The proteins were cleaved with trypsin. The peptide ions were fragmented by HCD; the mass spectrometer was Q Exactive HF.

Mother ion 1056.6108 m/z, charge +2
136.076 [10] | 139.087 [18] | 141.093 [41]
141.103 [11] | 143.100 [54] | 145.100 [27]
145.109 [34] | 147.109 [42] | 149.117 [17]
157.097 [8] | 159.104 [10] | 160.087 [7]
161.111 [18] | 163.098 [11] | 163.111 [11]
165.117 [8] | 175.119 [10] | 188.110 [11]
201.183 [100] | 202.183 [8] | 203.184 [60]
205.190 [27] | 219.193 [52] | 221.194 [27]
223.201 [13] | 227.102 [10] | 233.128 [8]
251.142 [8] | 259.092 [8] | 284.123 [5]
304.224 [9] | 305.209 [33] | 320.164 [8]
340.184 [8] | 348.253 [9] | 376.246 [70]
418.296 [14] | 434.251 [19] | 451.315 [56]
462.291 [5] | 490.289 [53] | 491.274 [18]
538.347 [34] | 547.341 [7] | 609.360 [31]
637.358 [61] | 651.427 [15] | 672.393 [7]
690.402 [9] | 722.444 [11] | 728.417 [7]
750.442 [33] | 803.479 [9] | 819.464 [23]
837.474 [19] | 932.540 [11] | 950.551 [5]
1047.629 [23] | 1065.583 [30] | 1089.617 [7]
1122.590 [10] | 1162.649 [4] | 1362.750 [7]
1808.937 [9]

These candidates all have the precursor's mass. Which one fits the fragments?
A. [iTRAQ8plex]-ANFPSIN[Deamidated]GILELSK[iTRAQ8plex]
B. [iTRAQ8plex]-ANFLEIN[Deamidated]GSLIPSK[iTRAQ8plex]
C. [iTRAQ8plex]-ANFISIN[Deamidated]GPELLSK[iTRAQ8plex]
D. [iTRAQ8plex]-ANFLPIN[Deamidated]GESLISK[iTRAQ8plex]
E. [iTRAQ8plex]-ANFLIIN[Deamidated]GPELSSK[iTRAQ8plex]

C fits best. Ion matches (b and y): 6 for A, 6 for B, 13 for C, 7 for D and 6 for E.

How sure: 0.99
Explained peaks: {"451.315": "y1", "538.347": "y2", "651.427": "y3", "1047.629": "y7", "1162.649": "y8", "376.246": "b1", "490.289": "b2", "637.358": "b3", "750.442": "b4", "837.474": "b5", "950.551": "b6", "1065.583": "b7", "1122.590": "b8", "819.464": "b5-H2O", "932.540": "b6-H2O", "348.253": "a1", "462.291": "a2", "609.360": "a3", "722.444": "a4", "284.123": "int GPE", "340.184": "int PEL", "305.209": "cleaved tag"}